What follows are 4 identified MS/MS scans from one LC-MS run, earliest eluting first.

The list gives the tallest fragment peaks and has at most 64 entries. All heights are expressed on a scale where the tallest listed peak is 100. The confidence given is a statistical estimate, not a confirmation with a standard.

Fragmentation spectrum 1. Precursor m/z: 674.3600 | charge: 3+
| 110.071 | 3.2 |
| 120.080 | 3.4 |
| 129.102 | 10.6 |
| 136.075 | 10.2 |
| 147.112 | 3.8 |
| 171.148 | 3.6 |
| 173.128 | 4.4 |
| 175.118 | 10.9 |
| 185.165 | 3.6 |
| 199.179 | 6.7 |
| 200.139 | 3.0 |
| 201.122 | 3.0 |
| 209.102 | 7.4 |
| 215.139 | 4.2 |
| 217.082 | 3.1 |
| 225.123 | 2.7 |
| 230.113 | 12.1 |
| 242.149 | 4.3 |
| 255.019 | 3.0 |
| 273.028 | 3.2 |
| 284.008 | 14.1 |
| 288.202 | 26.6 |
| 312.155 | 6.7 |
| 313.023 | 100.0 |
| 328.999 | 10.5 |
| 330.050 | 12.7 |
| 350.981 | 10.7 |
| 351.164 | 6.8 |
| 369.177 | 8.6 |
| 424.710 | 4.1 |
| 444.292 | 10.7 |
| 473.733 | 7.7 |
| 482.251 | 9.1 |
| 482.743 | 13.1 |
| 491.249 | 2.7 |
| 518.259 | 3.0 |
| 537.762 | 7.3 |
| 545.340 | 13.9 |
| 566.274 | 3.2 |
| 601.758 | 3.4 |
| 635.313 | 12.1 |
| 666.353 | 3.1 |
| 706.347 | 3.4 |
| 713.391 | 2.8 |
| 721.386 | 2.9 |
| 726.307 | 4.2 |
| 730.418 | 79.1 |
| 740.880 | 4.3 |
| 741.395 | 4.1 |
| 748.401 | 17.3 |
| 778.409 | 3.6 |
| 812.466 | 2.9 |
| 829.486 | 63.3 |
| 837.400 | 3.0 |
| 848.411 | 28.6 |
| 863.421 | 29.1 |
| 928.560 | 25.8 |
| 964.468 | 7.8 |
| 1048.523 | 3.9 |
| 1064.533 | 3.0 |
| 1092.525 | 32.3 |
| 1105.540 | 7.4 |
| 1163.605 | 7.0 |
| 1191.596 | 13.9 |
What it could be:
#1 VRDTYLDTQVVGQTGVIR isolated at M+1 (0.90)
Modified residues: none; Formula: C87H146N26O29; Source protein: Transcription elongation factor SPT5 (SUPT5H, O00267); Precursor neutral mass: 2020.058 Da (M+1 peak)
Fragment assignments:
| 110.071 | 3.2 | <unknown>
| 120.080 | 3.4 | <b2-NH3²⁺>
| 129.102 | 10.6 | <unknown>
| 136.075 | 10.2 | <immonium Y>
| 147.112 | 3.8 | <unknown>
| 171.148 | 3.6 | <unknown>
| 173.128 | 4.4 | <unknown>
| 175.118 | 10.9 | <y1>
| 185.165 | 3.6 | <unknown>
| 199.179 | 6.7 | <unknown>
| 200.139 | 3.0 | <unknown>
| 201.122 | 3.0 | <unknown>
| 209.102 | 7.4 | <unknown>
| 215.139 | 4.2 | <unknown>
| 217.082 | 3.1 | <int(DT)>
| 225.123 | 2.7 | <unknown>
| 230.113 | 12.1 | <int(TQ)>
| 242.149 | 4.3 | <unknown>
| 255.019 | 3.0 | <unknown>
| 273.028 | 3.2 | <unknown>
| 284.008 | 14.1 | <unknown>
| 288.202 | 26.6 | <y2>
| 312.155 | 6.7 | <unknown>
| 313.023 | 100.0 | <unknown>
| 328.999 | 10.5 | <unknown>
| 330.050 | 12.7 | <unknown>
| 350.981 | 10.7 | <unknown>
| 351.164 | 6.8 | <unknown>
| 369.177 | 8.6 | <unknown>
| 424.710 | 4.1 | <unknown>
| 444.292 | 10.7 | <y4>
| 473.733 | 7.7 | <b8-H2O²⁺>
| 482.251 | 9.1 | <unknown>
| 482.743 | 13.1 | <b8²⁺>
| 491.249 | 2.7 | <unknown>
| 518.259 | 3.0 | <unknown>
| 537.762 | 7.3 | <b9-H2O²⁺>
| 545.340 | 13.9 | <y5>
| 566.274 | 3.2 | <unknown>
| 601.758 | 3.4 | <unknown>
| 635.313 | 12.1 | <b5>
| 666.353 | 3.1 | <unknown>
| 706.347 | 3.4 | <unknown>
| 713.391 | 2.8 | <y7-NH3>
| 721.386 | 2.9 | <unknown>
| 726.307 | 4.2 | <unknown>
| 730.418 | 79.1 | <y7>
| 740.880 | 4.3 | <unknown>
| 741.395 | 4.1 | <unknown>
| 748.401 | 17.3 | <b6>
| 778.409 | 3.6 | <unknown>
| 812.466 | 2.9 | <y8-NH3>
| 829.486 | 63.3 | <y8>
| 837.400 | 3.0 | <unknown>
| 848.411 | 28.6 | <unknown>
| 863.421 | 29.1 | <b7>
| 928.560 | 25.8 | <y9>
| 964.468 | 7.8 | <b8>
| 1048.523 | 3.9 | <unknown>
| 1064.533 | 3.0 | <a9>
| 1092.525 | 32.3 | <b9>
| 1105.540 | 7.4 | <unknown>
| 1163.605 | 7.0 | <a10>
| 1191.596 | 13.9 | <b10>

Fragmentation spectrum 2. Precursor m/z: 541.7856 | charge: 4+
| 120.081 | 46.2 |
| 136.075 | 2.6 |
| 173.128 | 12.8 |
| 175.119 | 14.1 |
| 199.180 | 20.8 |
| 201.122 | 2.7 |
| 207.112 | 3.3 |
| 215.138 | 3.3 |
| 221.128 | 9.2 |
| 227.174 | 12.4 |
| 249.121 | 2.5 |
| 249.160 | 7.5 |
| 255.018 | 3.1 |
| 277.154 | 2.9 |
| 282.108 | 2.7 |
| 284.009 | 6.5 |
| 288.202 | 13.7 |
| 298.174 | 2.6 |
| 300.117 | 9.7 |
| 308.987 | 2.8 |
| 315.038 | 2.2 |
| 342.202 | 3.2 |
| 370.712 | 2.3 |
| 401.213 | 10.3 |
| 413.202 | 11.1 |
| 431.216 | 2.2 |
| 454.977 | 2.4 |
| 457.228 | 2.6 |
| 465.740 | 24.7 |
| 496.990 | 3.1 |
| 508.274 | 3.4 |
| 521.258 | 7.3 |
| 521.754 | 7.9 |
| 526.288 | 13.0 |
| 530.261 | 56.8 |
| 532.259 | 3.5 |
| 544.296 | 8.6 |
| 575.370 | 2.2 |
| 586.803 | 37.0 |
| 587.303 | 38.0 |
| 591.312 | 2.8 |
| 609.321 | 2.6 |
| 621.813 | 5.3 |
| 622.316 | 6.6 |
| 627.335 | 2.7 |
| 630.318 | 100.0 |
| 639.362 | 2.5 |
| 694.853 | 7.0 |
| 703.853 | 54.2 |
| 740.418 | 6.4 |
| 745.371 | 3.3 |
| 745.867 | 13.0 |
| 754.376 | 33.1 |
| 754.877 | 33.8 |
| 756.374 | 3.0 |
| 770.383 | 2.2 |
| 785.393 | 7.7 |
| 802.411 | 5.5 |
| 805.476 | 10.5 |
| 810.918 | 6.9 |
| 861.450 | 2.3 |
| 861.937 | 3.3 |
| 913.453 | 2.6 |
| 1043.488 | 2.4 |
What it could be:
#1 LLDTTITFSLEQSGTRPER (0.99)
Modified residues: none; Formula: C93H154N26O33; Source protein: ER membrane protein complex subunit 1 (EMC1, Q8N766); Precursor neutral mass: 2163.113 Da
Fragment assignments:
| 120.081 | 46.2 | <immonium F>
| 136.075 | 2.6 | <unknown>
| 173.128 | 12.8 | <int(SL-CO)>
| 175.119 | 14.1 | <y1>
| 199.180 | 20.8 | <a2>
| 201.122 | 2.7 | <int(SL)>
| 207.112 | 3.3 | <unknown>
| 215.138 | 3.3 | <int(TI)>
| 221.128 | 9.2 | <int(TF-CO)>
| 227.174 | 12.4 | <b2>
| 249.121 | 2.5 | <int(TF)>
| 249.160 | 7.5 | <unknown>
| 255.018 | 3.1 | <unknown>
| 277.154 | 2.9 | <unknown>
| 282.108 | 2.7 | <unknown>
| 284.009 | 6.5 | <unknown>
| 288.202 | 13.7 | <unknown>
| 298.174 | 2.6 | <unknown>
| 300.117 | 9.7 | <unknown>
| 308.987 | 2.8 | <unknown>
| 315.038 | 2.2 | <unknown>
| 342.202 | 3.2 | <b3>
| 370.712 | 2.3 | <unknown>
| 401.213 | 10.3 | <y3>
| 413.202 | 11.1 | <unknown>
| 431.216 | 2.2 | <unknown>
| 454.977 | 2.4 | <unknown>
| 457.228 | 2.6 | <y8-NH3²⁺>
| 465.740 | 24.7 | <y8²⁺>
| 496.990 | 3.1 | <unknown>
| 508.274 | 3.4 | <unknown>
| 521.258 | 7.3 | <y9-H2O²⁺>
| 521.754 | 7.9 | <unknown>
| 526.288 | 13.0 | <b5-H2O>
| 530.261 | 56.8 | <y9²⁺>
| 532.259 | 3.5 | <unknown>
| 544.296 | 8.6 | <b5>
| 575.370 | 2.2 | <unknown>
| 586.803 | 37.0 | <y10²⁺>
| 587.303 | 38.0 | <y10²⁺ iso1>
| 591.312 | 2.8 | <unknown>
| 609.321 | 2.6 | <unknown>
| 621.813 | 5.3 | <unknown>
| 622.316 | 6.6 | <unknown>
| 627.335 | 2.7 | <unknown>
| 630.318 | 100.0 | <y11²⁺>
| 639.362 | 2.5 | <unknown>
| 694.853 | 7.0 | <y12-H2O²⁺>
| 703.853 | 54.2 | <y12²⁺>
| 740.418 | 6.4 | <b7-H2O>
| 745.371 | 3.3 | <y13-H2O²⁺>
| 745.867 | 13.0 | <y13-NH3²⁺>
| 754.376 | 33.1 | <y13²⁺>
| 754.877 | 33.8 | <y13²⁺ iso1>
| 756.374 | 3.0 | <unknown>
| 770.383 | 2.2 | <unknown>
| 785.393 | 7.7 | <y7-NH3>
| 802.411 | 5.5 | <y7>
| 805.476 | 10.5 | <unknown>
| 810.918 | 6.9 | <y14²⁺>
| 861.450 | 2.3 | <y15²⁺>
| 861.937 | 3.3 | <unknown>
| 913.453 | 2.6 | <y8-NH3>
| 1043.488 | 2.4 | <unknown>

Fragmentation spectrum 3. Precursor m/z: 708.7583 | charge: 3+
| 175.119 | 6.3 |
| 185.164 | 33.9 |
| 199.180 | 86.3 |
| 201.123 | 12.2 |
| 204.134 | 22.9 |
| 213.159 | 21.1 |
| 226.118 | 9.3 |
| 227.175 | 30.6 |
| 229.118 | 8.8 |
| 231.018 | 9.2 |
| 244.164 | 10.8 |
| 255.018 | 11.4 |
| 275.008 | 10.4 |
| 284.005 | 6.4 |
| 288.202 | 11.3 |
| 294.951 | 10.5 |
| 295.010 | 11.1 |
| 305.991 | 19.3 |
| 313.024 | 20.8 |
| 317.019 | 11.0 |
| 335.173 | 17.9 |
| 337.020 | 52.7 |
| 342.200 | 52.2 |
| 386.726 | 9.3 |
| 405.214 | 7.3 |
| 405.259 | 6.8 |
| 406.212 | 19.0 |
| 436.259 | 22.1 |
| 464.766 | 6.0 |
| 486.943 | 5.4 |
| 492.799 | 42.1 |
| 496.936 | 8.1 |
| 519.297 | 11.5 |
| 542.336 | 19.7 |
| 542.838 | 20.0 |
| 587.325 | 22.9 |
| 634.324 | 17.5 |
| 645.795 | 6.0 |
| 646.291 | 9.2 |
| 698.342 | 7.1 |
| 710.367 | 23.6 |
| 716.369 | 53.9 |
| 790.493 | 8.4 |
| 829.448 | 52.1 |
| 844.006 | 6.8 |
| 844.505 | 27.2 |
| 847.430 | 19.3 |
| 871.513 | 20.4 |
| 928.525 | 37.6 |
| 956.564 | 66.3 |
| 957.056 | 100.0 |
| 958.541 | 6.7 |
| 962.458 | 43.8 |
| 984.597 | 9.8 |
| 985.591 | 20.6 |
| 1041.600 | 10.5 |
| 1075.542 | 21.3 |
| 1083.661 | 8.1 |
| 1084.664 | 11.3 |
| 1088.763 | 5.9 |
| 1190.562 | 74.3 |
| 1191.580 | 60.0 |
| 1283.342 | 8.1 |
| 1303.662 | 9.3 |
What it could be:
#1 LVPQPRVPPVIVLENQGLR (0.99)
Modified residues: none; Formula: C97H166N28O25; Source protein: ER membrane protein complex subunit 9 (EMC9, Q9Y3B6); Precursor neutral mass: 2123.253 Da
Fragment assignments:
| 175.119 | 6.3 | <y1>
| 185.164 | 33.9 | <a2>
| 199.180 | 86.3 | <unknown>
| 201.123 | 12.2 | <unknown>
| 204.134 | 22.9 | <unknown>
| 213.159 | 21.1 | <b2>
| 226.118 | 9.3 | <unknown>
| 227.175 | 30.6 | <unknown>
| 229.118 | 8.8 | <unknown>
| 231.018 | 9.2 | <unknown>
| 244.164 | 10.8 | <unknown>
| 255.018 | 11.4 | <unknown>
| 275.008 | 10.4 | <unknown>
| 284.005 | 6.4 | <unknown>
| 288.202 | 11.3 | <y2>
| 294.951 | 10.5 | <unknown>
| 295.010 | 11.1 | <unknown>
| 305.991 | 19.3 | <unknown>
| 313.024 | 20.8 | <unknown>
| 317.019 | 11.0 | <unknown>
| 335.173 | 17.9 | <unknown>
| 337.020 | 52.7 | <unknown>
| 342.200 | 52.2 | <int(VLE)>
| 386.726 | 9.3 | <unknown>
| 405.214 | 7.3 | <unknown>
| 405.259 | 6.8 | <unknown>
| 406.212 | 19.0 | <unknown>
| 436.259 | 22.1 | <unknown>
| 464.766 | 6.0 | <y8²⁺>
| 486.943 | 5.4 | <unknown>
| 492.799 | 42.1 | <b9²⁺>
| 496.936 | 8.1 | <unknown>
| 519.297 | 11.5 | <unknown>
| 542.336 | 19.7 | <b10²⁺>
| 542.838 | 20.0 | <b10²⁺ iso1>
| 587.325 | 22.9 | <y5>
| 634.324 | 17.5 | <unknown>
| 645.795 | 6.0 | <unknown>
| 646.291 | 9.2 | <unknown>
| 698.342 | 7.1 | <unknown>
| 710.367 | 23.6 | <unknown>
| 716.369 | 53.9 | <y6>
| 790.493 | 8.4 | <b7>
| 829.448 | 52.1 | <y7>
| 844.006 | 6.8 | <y15²⁺>
| 844.505 | 27.2 | <unknown>
| 847.430 | 19.3 | <unknown>
| 871.513 | 20.4 | <unknown>
| 928.525 | 37.6 | <y8>
| 956.564 | 66.3 | <y17²⁺>
| 957.056 | 100.0 | <unknown>
| 958.541 | 6.7 | <unknown>
| 962.458 | 43.8 | <unknown>
| 984.597 | 9.8 | <b9>
| 985.591 | 20.6 | <unknown>
| 1041.600 | 10.5 | <y9>
| 1075.542 | 21.3 | <unknown>
| 1083.661 | 8.1 | <b10>
| 1084.664 | 11.3 | <unknown>
| 1088.763 | 5.9 | <unknown>
| 1190.562 | 74.3 | <unknown>
| 1191.580 | 60.0 | <unknown>
| 1283.342 | 8.1 | <unknown>
| 1303.662 | 9.3 | <unknown>

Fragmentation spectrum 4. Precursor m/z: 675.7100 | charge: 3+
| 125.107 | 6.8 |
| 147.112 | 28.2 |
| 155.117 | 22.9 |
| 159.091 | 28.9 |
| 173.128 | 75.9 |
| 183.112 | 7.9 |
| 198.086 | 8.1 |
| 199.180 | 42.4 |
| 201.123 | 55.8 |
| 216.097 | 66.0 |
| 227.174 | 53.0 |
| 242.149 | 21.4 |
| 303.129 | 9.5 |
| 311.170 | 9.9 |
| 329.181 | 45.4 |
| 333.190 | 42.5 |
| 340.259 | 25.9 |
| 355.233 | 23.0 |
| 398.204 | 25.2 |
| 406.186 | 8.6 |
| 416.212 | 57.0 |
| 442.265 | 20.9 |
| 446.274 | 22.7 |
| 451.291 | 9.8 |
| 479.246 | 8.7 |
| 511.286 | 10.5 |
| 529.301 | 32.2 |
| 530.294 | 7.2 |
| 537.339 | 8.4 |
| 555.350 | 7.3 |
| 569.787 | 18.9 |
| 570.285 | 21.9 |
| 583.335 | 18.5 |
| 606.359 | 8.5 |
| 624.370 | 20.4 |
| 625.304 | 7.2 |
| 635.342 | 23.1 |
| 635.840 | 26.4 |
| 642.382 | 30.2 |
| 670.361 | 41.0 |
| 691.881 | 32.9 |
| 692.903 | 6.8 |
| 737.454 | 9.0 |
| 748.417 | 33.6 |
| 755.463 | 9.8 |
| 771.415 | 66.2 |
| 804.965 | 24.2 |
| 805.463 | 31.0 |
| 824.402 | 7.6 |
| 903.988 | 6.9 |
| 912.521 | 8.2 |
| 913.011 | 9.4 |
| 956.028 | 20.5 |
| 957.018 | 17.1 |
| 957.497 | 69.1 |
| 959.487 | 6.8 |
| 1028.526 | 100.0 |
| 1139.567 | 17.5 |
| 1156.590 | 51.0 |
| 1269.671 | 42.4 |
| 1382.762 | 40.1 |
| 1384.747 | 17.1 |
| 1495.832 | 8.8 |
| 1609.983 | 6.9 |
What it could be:
#1 LSSQLILLQAWTSHLWK isolated at M+1 (0.90)
Modified residues: none; Formula: C96H150N24O24; Source protein: ER membrane protein complex subunit 1 (EMC1, Q8N766); Precursor neutral mass: 2024.108 Da (M+1 peak)
Fragment assignments:
| 125.107 | 6.8 | <unknown>
| 147.112 | 28.2 | <y1>
| 155.117 | 22.9 | <unknown>
| 159.091 | 28.9 | <immonium W>
| 173.128 | 75.9 | <a2>
| 183.112 | 7.9 | <b2-H2O>
| 198.086 | 8.1 | <int(SQ-H2O)>
| 199.180 | 42.4 | <int(LI-CO)>
| 201.123 | 55.8 | <b2>
| 216.097 | 66.0 | <int(SQ)>
| 227.174 | 53.0 | <int(LI)>
| 242.149 | 21.4 | <int(QL)>
| 303.129 | 9.5 | <int(SSQ)>
| 311.170 | 9.9 | <int(SQL-H2O)>
| 329.181 | 45.4 | <int(SQL)>
| 333.190 | 42.5 | <y2>
| 340.259 | 25.9 | <int(LIL)>
| 355.233 | 23.0 | <int(QLI)>
| 398.204 | 25.2 | <b4-H2O>
| 406.186 | 8.6 | <unknown>
| 416.212 | 57.0 | <b4>
| 442.265 | 20.9 | <int(SQLI)>
| 446.274 | 22.7 | <y3>
| 451.291 | 9.8 | <unknown>
| 479.246 | 8.7 | <y7²⁺>
| 511.286 | 10.5 | <b5-H2O>
| 529.301 | 32.2 | <b5>
| 530.294 | 7.2 | <unknown>
| 537.339 | 8.4 | <unknown>
| 555.350 | 7.3 | <unknown>
| 569.787 | 18.9 | <y9-H2O²⁺>
| 570.285 | 21.9 | <y9-NH3²⁺>
| 583.335 | 18.5 | <y4>
| 606.359 | 8.5 | <unknown>
| 624.370 | 20.4 | <b6-H2O>
| 625.304 | 7.2 | <unknown>
| 635.342 | 23.1 | <y10²⁺>
| 635.840 | 26.4 | <y10²⁺ iso1>
| 642.382 | 30.2 | <b6>
| 670.361 | 41.0 | <y5>
| 691.881 | 32.9 | <y11²⁺>
| 692.903 | 6.8 | <unknown>
| 737.454 | 9.0 | <b7-H2O>
| 748.417 | 33.6 | <y12²⁺>
| 755.463 | 9.8 | <b7>
| 771.415 | 66.2 | <y6>
| 804.965 | 24.2 | <y13²⁺>
| 805.463 | 31.0 | <y13²⁺ iso1>
| 824.402 | 7.6 | <unknown>
| 903.988 | 6.9 | <y15-NH3²⁺>
| 912.521 | 8.2 | <y15²⁺>
| 913.011 | 9.4 | <unknown>
| 956.028 | 20.5 | <y16²⁺>
| 957.018 | 17.1 | <unknown>
| 957.497 | 69.1 | <y7>
| 959.487 | 6.8 | <unknown>
| 1028.526 | 100.0 | <y8>
| 1139.567 | 17.5 | <y9-NH3>
| 1156.590 | 51.0 | <y9>
| 1269.671 | 42.4 | <y10>
| 1382.762 | 40.1 | <y11>
| 1384.747 | 17.1 | <unknown>
| 1495.832 | 8.8 | <y12>
| 1609.983 | 6.9 | <unknown>

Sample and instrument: Sample source (organism): Homo sapiens. Peptides were generated by digestion with trypsin. The spectra were recorded with HCD fragmentation.